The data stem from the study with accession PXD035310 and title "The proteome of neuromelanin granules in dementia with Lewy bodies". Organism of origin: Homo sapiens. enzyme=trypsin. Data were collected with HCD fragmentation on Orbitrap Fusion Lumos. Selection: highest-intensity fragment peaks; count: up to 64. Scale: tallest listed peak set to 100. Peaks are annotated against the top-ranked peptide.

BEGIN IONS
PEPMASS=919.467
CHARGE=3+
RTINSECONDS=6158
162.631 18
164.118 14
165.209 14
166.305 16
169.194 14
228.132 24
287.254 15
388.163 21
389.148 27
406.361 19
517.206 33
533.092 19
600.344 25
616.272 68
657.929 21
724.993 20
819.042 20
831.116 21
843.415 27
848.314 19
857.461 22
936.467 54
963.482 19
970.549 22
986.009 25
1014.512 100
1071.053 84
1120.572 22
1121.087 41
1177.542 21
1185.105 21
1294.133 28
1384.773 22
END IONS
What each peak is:
ion	m/z
y5	600.344
y7 +AW	857.461
y8 +L	970.549
y14++	843.415
y16++ +SV	936.467
y17++ +V	986.009
y18++ +G	1014.512
y19++ +L	1071.053
y20++ +V	1120.572
y21++ +E	1185.105
b2 +[Carbamidomethyl]-LG	228.132
b3 +C[Carbamidomethyl]	388.163
b4 +E	517.206
b5 +V	616.272
internal C[Carbamidomethyl]EV	389.148
Peptide candidates:
1. [Carbamidomethyl]-LGC[Carbamidomethyl]EVLGVSVDSQFTHLAWINTPR (tentative, 40%)